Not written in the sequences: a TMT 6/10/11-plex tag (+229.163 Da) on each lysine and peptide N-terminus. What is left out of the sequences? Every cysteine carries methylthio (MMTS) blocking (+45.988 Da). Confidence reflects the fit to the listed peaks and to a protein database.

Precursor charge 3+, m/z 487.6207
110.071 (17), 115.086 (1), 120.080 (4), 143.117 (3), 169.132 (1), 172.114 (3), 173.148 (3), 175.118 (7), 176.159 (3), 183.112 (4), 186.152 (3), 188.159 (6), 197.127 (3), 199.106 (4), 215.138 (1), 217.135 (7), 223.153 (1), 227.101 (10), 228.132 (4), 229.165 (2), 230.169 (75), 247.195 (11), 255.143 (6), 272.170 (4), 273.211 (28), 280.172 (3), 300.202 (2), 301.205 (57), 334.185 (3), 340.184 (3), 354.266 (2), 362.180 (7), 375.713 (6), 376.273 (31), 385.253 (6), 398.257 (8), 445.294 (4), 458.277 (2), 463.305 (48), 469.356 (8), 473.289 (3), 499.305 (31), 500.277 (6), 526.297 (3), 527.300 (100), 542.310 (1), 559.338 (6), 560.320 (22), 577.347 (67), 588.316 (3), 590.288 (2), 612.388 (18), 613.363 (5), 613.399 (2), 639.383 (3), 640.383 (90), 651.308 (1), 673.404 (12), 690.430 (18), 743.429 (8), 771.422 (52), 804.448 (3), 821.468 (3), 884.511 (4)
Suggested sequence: APEIMLNSK
Confidence: 99%
Modifications: only the fixed ones | Precursor mass error: -4.9 ppm | Explained intensity: 82% | Stretches of unproven order: none
Fragment annotation: 199.106 internal PE-CO; 223.153 y2-H2O 2+; 227.101 internal PE; 228.132 internal LN; 230.169 cleaved tag; 273.211 a1; 280.172 y3-H2O 2+; 301.205 b1; 340.184 internal PEI; 376.273 y1; 398.257 b2; 445.294 y2-H2O; 463.305 y2; 499.305 a3; 527.300 b3; 559.338 y3-H2O; 560.320 y3-NH3; 577.347 y3; 612.388 a4; 640.383 b4; 673.404 y4-NH3; 690.430 y4; 743.429 a5; 771.422 b5; 804.448 y5-NH3; 821.468 y5; 884.511 b6

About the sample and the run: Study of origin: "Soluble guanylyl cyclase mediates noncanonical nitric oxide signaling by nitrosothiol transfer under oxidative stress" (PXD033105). The study covers Mus musculus and Rattus norvegicus. Enzyme: trypsin. Spectrometer: Q Exactive HF.